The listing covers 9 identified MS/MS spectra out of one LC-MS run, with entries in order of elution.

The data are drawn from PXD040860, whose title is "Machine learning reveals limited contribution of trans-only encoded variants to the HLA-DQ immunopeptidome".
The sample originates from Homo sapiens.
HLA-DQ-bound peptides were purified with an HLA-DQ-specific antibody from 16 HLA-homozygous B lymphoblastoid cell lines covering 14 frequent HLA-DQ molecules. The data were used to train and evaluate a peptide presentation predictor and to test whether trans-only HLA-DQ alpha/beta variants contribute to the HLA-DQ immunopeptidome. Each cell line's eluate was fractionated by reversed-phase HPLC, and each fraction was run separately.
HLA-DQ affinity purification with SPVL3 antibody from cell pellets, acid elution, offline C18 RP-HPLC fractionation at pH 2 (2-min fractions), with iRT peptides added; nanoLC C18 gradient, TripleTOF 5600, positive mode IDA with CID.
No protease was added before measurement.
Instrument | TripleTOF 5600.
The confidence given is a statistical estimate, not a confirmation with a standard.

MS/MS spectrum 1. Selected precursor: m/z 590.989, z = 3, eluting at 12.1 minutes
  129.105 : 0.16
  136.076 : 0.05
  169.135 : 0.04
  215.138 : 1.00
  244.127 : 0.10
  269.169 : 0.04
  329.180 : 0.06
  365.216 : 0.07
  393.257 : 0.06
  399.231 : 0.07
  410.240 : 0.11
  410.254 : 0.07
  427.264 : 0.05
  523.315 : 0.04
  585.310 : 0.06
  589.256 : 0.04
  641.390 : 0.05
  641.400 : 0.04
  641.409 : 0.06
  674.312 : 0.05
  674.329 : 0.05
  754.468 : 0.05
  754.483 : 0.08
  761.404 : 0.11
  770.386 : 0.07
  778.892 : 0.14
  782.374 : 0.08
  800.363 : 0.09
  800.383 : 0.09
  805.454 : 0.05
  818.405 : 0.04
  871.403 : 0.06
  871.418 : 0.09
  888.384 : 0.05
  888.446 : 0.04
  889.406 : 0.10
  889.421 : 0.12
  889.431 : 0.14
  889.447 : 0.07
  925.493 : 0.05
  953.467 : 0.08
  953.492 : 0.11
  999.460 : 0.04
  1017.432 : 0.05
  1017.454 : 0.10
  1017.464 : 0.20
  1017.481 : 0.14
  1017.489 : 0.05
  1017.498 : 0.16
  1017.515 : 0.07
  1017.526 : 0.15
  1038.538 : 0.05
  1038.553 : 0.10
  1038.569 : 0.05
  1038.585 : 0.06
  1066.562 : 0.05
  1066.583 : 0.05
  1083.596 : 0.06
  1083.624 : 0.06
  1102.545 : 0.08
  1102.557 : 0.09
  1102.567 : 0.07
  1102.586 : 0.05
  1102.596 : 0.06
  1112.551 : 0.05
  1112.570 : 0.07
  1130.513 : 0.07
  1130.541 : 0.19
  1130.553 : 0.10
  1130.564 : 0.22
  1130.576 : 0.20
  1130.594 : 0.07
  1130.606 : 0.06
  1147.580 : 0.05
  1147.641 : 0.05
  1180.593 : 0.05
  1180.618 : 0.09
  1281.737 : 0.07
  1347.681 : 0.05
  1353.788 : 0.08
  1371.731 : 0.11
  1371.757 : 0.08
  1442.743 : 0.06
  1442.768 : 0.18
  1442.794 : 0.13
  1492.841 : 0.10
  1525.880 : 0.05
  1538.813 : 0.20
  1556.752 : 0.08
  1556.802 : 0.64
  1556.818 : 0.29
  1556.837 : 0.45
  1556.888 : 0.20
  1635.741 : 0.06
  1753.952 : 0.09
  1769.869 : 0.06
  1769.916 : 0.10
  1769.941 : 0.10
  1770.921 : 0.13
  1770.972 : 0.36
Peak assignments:
- y2, 215.138
- y3, 329.180
- y6, 641.400
- y7, 754.483
- b3, 399.231
- b5, 674.329
- b8, 889.421
- b9, 1017.481
- b10, 1130.564
- b12, 1371.731
- b13, 1442.768
- b14, 1556.818
- b7-H2O, 800.363
- b8-H2O, 871.403
- b9-H2O, 999.460
- b10-CH4SO, 1066.562
- b10-H2O, 1112.551
- b14-H2O, 1538.813
- b14-NH3^2+, 770.386
- a10, 1102.567
- parent-NH3^3+, 585.310
- internal KIAN, 427.264
Suggested sequence: EIRQM[Oxidation]SGAQIKIANPV - firm, 99%

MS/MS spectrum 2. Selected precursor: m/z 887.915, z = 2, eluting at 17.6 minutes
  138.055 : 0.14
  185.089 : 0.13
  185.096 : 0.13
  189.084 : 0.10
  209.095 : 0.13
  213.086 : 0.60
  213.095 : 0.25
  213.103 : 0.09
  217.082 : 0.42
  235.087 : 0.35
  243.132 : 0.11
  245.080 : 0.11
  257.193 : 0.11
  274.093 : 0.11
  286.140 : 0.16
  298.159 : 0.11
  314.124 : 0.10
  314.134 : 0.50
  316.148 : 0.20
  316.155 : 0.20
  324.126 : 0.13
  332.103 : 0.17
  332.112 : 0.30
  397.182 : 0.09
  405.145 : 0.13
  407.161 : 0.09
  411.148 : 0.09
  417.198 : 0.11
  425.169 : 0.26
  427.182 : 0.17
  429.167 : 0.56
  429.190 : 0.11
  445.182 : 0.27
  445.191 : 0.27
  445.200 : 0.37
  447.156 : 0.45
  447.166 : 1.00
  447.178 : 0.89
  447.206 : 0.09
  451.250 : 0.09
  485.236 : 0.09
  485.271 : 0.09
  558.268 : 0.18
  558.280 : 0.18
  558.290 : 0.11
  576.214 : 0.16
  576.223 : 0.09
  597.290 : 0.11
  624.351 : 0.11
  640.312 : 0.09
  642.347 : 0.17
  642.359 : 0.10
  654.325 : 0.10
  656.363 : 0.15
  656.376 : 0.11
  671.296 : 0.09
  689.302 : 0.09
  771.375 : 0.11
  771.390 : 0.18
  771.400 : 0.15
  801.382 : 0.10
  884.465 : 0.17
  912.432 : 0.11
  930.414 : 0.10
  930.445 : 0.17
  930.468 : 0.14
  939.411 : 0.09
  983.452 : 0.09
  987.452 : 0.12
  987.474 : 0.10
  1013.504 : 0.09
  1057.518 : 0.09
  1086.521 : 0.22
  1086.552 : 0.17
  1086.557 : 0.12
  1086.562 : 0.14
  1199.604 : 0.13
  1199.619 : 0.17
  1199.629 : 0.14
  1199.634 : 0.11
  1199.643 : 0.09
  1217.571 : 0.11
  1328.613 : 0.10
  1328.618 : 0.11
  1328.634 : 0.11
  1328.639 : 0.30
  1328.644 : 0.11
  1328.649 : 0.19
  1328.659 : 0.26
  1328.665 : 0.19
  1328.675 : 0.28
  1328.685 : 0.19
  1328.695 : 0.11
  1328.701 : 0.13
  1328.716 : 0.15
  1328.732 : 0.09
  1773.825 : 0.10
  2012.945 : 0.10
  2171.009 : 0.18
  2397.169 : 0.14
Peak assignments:
- y4, 447.178
- y5, 576.214
- y6, 689.302
- y11, 1217.571
- b3, 316.148
- b4, 445.191
- b5, 558.280
- b8, 930.445
- b9, 987.452
- b10, 1086.521
- b11, 1199.619
- b12, 1328.659
- y2-H2O, 217.082
- y3-H2O, 332.112
- y4-H2O, 429.167
- y6-H2O, 671.296
- b4-H2O, 427.182
- b8-H2O, 912.432
- b9-H2O^2+, 485.236
- a4, 417.198
- internal EGV, 286.140
- internal PDT, 314.134
Suggested sequence: SDLEIDKEGVIEPDTD - firm, 99%

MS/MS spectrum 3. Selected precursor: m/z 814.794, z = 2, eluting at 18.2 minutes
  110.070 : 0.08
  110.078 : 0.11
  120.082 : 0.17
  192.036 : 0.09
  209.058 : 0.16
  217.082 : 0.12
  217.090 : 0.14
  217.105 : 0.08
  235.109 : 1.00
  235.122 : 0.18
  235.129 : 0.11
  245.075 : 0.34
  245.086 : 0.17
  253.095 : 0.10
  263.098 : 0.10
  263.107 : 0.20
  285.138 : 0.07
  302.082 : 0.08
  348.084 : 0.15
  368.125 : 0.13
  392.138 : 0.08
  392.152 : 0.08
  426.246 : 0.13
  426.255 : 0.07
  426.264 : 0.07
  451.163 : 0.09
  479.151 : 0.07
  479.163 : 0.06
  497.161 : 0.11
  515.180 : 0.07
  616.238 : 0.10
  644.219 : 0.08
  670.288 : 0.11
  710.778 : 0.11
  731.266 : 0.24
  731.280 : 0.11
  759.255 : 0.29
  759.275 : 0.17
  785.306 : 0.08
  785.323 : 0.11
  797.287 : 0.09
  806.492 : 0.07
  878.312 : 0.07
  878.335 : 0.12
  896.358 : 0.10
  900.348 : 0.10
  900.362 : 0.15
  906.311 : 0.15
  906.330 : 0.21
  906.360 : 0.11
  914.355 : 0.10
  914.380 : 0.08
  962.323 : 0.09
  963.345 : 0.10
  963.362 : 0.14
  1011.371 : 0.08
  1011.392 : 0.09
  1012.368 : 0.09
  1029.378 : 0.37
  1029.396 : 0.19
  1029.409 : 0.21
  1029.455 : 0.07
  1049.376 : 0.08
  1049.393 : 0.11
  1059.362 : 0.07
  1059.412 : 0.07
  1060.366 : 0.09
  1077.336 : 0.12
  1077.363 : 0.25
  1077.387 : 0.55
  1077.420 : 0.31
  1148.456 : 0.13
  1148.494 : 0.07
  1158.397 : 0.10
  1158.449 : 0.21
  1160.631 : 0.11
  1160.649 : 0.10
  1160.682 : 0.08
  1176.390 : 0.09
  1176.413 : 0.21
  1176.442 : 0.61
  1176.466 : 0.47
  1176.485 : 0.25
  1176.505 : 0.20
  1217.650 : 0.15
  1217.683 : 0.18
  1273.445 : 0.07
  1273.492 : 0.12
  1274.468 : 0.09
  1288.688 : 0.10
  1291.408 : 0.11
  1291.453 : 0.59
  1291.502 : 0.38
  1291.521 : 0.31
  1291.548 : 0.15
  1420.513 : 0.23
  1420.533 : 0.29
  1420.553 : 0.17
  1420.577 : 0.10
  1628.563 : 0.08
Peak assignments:
- y2, 209.058
- b2, 263.107
- b3, 392.152
- b6, 759.255
- b7, 906.330
- b8, 963.345
- b9, 1077.387
- b10, 1176.466
- b11, 1291.502
- b12, 1420.533
- b12^2+, 710.778
- b9-H2O, 1059.362
- b9-NH3, 1060.366
- b10-H2O, 1158.449
- b11-H2O, 1273.492
- b11-NH3, 1274.468
- a2, 235.109
- a6, 731.266
- a7, 878.335
- a9, 1049.393
- internal EDDH, 497.161
- imm(H), 110.070
- imm(F), 120.082
Suggested sequence: DFEDDHFGNVDECS - firm, 99%

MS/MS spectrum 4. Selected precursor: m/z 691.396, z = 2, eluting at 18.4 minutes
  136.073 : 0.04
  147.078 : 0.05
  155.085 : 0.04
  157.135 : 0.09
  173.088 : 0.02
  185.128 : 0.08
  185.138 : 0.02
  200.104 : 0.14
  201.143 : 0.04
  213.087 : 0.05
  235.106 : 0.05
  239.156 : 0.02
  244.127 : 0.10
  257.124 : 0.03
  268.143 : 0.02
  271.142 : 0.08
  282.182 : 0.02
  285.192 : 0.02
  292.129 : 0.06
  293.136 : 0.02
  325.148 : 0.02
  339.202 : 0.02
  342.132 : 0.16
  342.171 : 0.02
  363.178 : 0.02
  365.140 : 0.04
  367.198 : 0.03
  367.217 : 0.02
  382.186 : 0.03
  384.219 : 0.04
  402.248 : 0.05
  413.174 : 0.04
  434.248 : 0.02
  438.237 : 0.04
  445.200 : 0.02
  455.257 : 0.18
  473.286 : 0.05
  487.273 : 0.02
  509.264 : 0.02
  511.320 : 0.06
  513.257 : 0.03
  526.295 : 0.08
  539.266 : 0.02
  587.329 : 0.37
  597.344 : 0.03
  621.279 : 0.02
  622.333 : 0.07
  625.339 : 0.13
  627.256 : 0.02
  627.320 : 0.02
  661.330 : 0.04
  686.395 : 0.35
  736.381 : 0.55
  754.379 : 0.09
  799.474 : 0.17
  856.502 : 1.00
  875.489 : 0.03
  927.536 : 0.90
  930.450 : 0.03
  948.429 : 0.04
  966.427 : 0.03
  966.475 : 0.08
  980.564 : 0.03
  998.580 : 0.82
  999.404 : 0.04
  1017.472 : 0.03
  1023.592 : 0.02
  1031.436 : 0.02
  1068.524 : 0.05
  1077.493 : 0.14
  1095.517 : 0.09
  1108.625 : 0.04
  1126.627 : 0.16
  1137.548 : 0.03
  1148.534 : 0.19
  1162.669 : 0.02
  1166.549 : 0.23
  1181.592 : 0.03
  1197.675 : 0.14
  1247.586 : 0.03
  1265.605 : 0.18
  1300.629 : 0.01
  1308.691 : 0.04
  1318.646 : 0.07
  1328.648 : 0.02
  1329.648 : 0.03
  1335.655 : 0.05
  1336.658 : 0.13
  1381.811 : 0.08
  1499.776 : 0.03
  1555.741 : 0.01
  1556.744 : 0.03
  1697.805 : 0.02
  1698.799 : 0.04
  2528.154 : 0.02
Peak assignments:
- y4, 402.248
- y5, 473.286
- y6, 587.329
- y7, 686.395
- y8, 799.474
- y9, 856.502
- y10, 927.536
- y11, 998.580
- y12, 1126.627
- y13, 1197.675
- b2, 185.128
- b4, 384.219
- b5, 455.257
- b6, 526.295
- b11, 980.564
- b13^2+, 597.344
- b4-NH3, 367.198
- b5-NH3, 438.237
- b6-NH3, 509.264
- a2, 157.135
- internal AQ, 200.104
- internal AQA, 271.142
Suggested sequence: ALAQAAGLVNAGRIG - firm, 99%

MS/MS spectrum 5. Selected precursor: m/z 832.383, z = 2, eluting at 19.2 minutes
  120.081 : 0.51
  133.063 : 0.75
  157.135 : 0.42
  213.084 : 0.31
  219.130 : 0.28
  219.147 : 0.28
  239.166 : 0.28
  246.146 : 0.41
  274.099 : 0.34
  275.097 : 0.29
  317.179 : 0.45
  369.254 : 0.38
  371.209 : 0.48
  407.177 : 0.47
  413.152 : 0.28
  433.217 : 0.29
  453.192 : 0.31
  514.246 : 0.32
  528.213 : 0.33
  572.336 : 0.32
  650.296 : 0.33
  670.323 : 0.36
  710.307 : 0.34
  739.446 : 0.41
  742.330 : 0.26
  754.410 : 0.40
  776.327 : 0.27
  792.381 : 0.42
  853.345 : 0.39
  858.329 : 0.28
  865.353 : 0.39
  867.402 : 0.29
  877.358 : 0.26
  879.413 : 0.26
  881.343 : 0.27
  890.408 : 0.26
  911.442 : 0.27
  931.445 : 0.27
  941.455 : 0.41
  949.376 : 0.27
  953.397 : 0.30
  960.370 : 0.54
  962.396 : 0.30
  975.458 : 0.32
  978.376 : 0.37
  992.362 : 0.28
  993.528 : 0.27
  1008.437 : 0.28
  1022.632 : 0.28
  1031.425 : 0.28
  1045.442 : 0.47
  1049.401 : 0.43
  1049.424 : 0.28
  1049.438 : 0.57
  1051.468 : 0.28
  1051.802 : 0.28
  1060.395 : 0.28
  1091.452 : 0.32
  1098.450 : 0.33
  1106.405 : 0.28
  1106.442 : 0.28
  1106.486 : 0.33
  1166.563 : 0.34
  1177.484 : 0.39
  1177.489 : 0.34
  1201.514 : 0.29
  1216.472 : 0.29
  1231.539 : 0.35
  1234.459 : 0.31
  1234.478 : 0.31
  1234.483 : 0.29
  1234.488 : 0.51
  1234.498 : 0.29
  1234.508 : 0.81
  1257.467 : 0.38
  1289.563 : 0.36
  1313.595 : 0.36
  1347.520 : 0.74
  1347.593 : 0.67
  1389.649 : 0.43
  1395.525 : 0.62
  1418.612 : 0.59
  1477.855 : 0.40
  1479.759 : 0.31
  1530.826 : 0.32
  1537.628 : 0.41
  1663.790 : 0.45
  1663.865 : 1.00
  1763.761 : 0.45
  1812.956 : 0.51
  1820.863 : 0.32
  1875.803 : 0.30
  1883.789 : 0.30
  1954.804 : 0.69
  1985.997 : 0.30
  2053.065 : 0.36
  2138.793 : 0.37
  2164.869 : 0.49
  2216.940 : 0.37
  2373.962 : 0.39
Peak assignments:
- y1, 133.063
- y2, 246.146
- y3, 317.179
- b5, 528.213
- b9, 978.376
- b10, 1049.424
- b11, 1106.442
- b12, 1177.484
- b13, 1234.498
- b14, 1347.593
- b15, 1418.612
- y10-NH3, 931.445
- b9-H2O, 960.370
- b10-H2O, 1031.425
- b13-H2O, 1216.472
- imm(F), 120.081
Suggested sequence: SDTHSSTFDAGAGIALN - firm, 99%

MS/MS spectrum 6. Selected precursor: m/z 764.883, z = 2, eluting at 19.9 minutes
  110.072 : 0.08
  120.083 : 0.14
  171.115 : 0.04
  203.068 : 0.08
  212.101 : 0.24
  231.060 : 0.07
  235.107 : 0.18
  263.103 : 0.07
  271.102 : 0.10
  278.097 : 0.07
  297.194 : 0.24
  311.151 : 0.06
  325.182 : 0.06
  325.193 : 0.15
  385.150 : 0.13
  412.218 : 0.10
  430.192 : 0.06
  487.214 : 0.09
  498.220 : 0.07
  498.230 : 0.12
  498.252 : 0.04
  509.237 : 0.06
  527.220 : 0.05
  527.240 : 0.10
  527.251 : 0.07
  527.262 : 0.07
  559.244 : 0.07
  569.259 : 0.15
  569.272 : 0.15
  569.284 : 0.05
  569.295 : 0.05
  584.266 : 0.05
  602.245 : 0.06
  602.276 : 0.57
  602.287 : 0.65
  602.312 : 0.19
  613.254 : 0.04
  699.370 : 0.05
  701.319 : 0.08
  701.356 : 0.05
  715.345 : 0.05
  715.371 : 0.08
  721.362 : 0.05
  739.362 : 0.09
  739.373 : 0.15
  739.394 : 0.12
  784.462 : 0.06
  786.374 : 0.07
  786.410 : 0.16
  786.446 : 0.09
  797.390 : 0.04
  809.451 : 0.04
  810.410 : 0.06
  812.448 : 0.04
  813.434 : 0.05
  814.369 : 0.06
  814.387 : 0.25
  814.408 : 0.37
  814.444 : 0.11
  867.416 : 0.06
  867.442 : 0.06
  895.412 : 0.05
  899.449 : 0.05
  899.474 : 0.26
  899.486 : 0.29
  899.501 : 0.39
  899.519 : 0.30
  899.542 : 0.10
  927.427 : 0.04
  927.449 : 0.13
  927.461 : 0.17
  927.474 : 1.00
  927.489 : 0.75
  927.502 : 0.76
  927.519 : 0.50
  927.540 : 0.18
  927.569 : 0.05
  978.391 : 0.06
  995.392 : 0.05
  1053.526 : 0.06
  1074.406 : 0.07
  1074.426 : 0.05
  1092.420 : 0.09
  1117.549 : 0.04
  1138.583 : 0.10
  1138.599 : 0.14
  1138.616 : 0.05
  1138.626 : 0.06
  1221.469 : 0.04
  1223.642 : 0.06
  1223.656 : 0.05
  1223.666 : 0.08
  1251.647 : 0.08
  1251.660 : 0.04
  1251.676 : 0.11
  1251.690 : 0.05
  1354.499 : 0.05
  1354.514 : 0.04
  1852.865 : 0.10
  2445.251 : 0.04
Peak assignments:
- y3, 278.097
- y7, 602.276
- y8, 715.371
- y10, 899.486
- b5, 559.244
- b7, 701.319
- b8, 814.408
- b9, 927.489
- b12, 1138.583
- b13, 1251.676
- y5-H2O, 430.192
- y6-H2O, 487.214
- y7-H2O, 584.266
- b6-NH3, 613.254
- b8-NH3, 797.390
- a8, 786.410
- a13, 1223.666
- internal PGG, 212.101
- internal PGGLS, 412.218
Suggested sequence: DASERAALIPGGLSDG - good, 90%

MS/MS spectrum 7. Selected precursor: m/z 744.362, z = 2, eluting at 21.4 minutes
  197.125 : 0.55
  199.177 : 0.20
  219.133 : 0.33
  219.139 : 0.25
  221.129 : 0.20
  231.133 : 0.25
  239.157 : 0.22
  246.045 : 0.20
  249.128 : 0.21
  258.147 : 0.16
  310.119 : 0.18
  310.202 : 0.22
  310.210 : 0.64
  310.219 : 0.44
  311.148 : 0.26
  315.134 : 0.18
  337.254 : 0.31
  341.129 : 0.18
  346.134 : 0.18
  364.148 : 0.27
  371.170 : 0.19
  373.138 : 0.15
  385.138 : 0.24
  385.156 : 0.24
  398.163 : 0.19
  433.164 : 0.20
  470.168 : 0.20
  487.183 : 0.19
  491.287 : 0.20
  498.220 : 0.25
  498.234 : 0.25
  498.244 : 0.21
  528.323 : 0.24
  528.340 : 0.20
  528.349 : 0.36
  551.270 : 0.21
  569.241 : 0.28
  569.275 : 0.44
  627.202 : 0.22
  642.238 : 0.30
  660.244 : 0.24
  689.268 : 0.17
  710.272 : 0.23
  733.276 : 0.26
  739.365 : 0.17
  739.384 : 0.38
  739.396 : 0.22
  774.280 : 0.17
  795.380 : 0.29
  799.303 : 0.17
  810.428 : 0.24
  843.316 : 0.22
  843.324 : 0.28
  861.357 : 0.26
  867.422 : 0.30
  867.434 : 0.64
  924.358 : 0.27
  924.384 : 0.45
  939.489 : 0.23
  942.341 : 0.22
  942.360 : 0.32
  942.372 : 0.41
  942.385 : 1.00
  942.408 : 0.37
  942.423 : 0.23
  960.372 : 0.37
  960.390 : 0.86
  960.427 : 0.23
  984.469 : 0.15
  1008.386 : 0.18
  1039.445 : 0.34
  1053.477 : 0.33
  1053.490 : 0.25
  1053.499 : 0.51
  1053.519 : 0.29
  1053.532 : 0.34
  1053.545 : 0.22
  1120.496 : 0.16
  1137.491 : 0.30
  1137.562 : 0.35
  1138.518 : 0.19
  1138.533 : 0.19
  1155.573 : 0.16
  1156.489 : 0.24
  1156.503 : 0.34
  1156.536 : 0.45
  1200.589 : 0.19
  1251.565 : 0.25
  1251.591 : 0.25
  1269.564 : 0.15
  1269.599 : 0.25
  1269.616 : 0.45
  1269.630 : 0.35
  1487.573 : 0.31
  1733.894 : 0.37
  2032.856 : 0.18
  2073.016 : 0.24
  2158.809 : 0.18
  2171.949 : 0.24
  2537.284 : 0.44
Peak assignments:
- y2, 219.133
- y5, 528.340
- b3, 315.134
- b6, 660.244
- b8, 774.280
- b10, 960.390
- b12, 1156.503
- b13, 1269.599
- y12-H2O, 1155.573
- b4-H2O, 398.163
- b6-H2O, 642.238
- b9-H2O, 843.316
- b10-H2O, 942.385
- b11-H2O, 1039.445
- b12-H2O, 1138.518
- b13-H2O, 1251.591
Suggested sequence: ADQTDEGGSVPVIIS - good, 90%

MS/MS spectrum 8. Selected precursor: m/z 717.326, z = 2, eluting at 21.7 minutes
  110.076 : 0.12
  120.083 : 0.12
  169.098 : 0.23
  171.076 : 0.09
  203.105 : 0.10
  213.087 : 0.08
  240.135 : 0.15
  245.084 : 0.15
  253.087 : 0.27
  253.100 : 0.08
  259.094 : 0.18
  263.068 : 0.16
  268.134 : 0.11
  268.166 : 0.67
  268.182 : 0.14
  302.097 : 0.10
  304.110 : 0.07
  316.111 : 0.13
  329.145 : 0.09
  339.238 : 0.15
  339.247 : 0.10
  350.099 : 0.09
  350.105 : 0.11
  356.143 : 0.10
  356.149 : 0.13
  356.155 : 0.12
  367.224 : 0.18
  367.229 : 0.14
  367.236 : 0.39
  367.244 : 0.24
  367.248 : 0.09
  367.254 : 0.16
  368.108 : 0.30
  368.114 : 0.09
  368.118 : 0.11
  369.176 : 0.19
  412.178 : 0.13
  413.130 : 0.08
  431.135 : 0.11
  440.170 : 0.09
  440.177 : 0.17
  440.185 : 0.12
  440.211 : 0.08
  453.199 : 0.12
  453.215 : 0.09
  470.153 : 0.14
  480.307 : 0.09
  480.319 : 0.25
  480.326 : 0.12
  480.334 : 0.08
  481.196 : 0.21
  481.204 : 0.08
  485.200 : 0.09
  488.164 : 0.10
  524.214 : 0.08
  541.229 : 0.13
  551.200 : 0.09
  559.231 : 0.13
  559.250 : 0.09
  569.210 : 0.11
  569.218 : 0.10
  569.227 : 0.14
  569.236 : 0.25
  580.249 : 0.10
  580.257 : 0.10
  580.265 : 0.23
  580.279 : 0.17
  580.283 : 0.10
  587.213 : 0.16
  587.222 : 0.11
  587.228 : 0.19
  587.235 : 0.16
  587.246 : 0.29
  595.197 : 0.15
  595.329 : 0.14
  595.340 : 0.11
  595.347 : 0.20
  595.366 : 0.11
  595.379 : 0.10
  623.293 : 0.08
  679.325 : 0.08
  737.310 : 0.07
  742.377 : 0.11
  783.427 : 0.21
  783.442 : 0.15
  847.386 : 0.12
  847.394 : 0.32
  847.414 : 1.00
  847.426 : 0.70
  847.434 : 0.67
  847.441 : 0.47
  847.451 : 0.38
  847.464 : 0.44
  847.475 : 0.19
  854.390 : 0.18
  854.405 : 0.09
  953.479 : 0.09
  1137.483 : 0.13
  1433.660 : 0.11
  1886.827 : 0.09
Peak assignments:
- y2, 253.087
- y3, 368.114
- y4, 481.196
- y5, 580.265
- y6, 679.325
- y8, 847.426
- b3, 302.097
- b4, 431.135
- b5, 488.164
- b6, 587.228
- b9, 854.390
- y3-H2O, 350.099
- y8-CH4SO, 783.427
- b4-H2O, 413.130
- b5-H2O, 470.153
- b6-H2O, 569.218
- b8-H2O, 737.310
Suggested sequence: GDEEGVPAVVIDM[Oxidation]S - firm, 99%

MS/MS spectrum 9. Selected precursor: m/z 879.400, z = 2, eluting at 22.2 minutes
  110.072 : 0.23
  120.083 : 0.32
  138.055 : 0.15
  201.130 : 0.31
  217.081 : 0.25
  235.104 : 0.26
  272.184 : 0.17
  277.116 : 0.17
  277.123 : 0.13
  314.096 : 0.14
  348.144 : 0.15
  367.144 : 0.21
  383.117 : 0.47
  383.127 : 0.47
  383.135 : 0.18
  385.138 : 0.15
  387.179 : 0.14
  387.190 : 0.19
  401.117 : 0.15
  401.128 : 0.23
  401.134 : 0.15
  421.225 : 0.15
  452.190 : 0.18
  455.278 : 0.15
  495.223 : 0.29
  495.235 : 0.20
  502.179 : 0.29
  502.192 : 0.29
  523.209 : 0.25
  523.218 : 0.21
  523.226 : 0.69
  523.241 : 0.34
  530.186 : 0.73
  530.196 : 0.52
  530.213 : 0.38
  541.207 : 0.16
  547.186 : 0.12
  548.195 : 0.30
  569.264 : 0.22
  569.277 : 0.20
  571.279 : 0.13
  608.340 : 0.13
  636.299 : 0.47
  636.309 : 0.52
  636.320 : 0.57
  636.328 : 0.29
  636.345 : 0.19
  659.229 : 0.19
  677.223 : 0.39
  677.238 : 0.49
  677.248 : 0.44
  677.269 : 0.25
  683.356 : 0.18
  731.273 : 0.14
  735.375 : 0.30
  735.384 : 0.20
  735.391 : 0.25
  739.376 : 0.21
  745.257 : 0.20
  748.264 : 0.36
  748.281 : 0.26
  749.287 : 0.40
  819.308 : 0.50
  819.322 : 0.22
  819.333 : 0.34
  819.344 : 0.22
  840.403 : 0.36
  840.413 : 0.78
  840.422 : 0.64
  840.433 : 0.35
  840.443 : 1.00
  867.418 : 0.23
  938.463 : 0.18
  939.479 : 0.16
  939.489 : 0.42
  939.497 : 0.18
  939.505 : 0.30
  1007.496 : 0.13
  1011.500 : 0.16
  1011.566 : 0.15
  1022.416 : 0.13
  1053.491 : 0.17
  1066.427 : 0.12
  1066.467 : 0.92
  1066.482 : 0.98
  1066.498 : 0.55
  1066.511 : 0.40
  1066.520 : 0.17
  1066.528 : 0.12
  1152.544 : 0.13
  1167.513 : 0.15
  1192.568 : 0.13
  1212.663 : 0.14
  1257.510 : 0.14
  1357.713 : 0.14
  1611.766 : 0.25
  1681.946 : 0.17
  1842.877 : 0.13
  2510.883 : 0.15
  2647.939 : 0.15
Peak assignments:
- y8, 840.422
- y9, 939.489
- b3, 314.096
- b4, 401.128
- b5, 548.195
- b6, 677.238
- b7, 748.281
- b8, 819.322
- b4-H2O, 383.117
- b5-H2O, 530.186
- b6-H2O, 659.229
- imm(H), 110.072
- imm(F), 120.083
Suggested sequence: [Gln->pyro-Glu]-QSDSFEAAVPSNSHIVS - good, 90%